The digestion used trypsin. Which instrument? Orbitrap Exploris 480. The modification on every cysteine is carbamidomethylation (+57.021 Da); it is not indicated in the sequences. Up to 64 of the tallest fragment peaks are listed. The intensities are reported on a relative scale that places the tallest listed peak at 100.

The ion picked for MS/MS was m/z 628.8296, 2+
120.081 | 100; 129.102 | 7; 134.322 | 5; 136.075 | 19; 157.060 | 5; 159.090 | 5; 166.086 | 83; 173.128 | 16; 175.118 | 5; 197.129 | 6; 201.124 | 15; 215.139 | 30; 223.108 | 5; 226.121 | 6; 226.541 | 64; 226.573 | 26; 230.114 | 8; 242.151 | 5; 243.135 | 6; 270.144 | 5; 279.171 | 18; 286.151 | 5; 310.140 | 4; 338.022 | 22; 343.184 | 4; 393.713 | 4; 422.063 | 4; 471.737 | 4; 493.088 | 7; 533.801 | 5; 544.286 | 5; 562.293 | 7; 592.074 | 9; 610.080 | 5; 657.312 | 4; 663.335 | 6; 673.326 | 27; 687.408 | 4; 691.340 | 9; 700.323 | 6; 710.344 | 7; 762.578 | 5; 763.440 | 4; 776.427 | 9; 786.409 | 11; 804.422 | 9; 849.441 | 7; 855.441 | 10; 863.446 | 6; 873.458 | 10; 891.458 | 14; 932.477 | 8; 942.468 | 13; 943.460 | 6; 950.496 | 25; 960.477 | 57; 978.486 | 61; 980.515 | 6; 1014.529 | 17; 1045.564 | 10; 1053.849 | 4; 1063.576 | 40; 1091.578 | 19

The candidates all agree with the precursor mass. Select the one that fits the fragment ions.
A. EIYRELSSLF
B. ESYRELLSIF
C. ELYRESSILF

(A)
Counting the matched b and y ions gives 10 for A, 5 for B and 8 for C.

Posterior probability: 99%
Fragment ions: 166.086 y1 +F | 279.171 y2 +L | 1014.529 y8 | 243.135 b2 +EI | 562.293 b4 +YR | 691.340 b5 +E | 804.422 b6 +L | 891.458 b7 +S | 978.486 b8 +S | 1091.578 b9 +L | 544.286 b4-18 | 673.326 b5-18 | 786.409 b6-18 | 393.713 b6-18^2 | 873.458 b7-18 | 960.477 b8-18 | 215.139 a2 | 776.427 a6 | 950.496 a8 | 1063.576 a9 | 173.128 int LS-28 | 201.124 int LS | 286.151 int RE | 120.081 Imm-F | 136.075 Imm-Y